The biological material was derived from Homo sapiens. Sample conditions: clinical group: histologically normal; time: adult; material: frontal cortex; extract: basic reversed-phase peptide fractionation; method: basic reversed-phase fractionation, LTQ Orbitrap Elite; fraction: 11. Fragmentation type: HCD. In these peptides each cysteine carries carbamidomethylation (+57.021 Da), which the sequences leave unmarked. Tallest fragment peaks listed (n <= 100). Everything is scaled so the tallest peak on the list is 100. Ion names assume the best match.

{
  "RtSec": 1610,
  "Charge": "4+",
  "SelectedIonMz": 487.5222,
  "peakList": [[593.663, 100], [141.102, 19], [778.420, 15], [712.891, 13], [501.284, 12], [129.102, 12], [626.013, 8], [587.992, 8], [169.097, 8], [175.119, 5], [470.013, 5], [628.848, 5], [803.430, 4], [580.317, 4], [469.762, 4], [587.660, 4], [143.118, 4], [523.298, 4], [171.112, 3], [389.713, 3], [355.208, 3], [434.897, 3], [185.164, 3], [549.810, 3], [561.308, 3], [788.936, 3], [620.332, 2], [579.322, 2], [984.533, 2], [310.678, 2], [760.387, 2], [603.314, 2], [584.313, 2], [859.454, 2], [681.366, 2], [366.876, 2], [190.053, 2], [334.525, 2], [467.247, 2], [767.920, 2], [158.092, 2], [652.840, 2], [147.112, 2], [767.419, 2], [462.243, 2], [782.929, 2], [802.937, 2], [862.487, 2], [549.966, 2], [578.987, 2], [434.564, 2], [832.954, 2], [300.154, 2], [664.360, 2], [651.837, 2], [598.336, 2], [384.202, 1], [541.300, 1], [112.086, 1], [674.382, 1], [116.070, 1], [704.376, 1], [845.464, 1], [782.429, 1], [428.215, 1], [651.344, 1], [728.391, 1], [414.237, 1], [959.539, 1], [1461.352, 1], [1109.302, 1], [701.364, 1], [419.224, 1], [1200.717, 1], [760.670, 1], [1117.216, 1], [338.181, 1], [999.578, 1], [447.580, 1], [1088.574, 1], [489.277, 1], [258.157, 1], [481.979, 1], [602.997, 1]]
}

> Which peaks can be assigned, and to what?
593.663 y17³⁺ | 141.102 a2 | 778.420 y8 | 712.891 y14²⁺ | 626.013 y18³⁺ | 169.097 b2 | 175.119 y1 | 470.013 y18⁴⁺ isotope | 628.848 y12²⁺ | 580.317 y11²⁺ | 469.762 y18⁴⁺ | 523.298 b5 | 389.713 y8²⁺ | 355.208 internal-PTR | 561.308 y16³⁺ | 620.332 y12-NH3²⁺ | 310.678 b6²⁺ | 584.313 y6 | 681.366 y7 | 158.092 y1-NH3 | 782.929 y15-NH3²⁺ isotope | 832.954 y16-NH3²⁺ | 664.360 y13²⁺ | 112.086 immonium R-NH3 | 704.376 y14-NH3²⁺ | 782.429 y15-NH3²⁺ | 258.157 internal-TR

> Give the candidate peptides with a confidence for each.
{"APPTRPAPPQRPPPPSGAR": 0.99}